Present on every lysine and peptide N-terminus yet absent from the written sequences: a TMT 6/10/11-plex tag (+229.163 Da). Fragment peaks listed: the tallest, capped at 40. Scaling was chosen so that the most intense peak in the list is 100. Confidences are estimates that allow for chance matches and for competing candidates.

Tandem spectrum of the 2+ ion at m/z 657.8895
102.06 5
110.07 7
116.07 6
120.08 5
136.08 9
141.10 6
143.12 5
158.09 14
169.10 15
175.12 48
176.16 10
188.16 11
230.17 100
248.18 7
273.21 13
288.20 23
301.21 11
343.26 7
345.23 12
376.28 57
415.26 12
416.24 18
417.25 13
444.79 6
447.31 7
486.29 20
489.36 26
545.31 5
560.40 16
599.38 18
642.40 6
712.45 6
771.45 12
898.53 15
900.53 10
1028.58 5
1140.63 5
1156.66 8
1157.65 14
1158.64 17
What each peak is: 175.12: y1+, 288.20: y2+, 417.25: y3+, 900.53: y8+, 301.21: b1+, 415.26: b2+, 486.29: b3+, 599.38: b4+, 898.53: b7+, 158.09: y1-NH3+, 273.21: a1+, 102.06: Imm-E, 230.17: cleaved tag
ID: ANALLADELR, probability 0.99
Modifications: only the fixed ones | Precursor error: +10.5 ppm | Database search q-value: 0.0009 | Neutral mass: 1313.764 Da | Residues the ladder does not order: L5-D7

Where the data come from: Digestion was done with trypsin. Peptide fragmentation: HCD.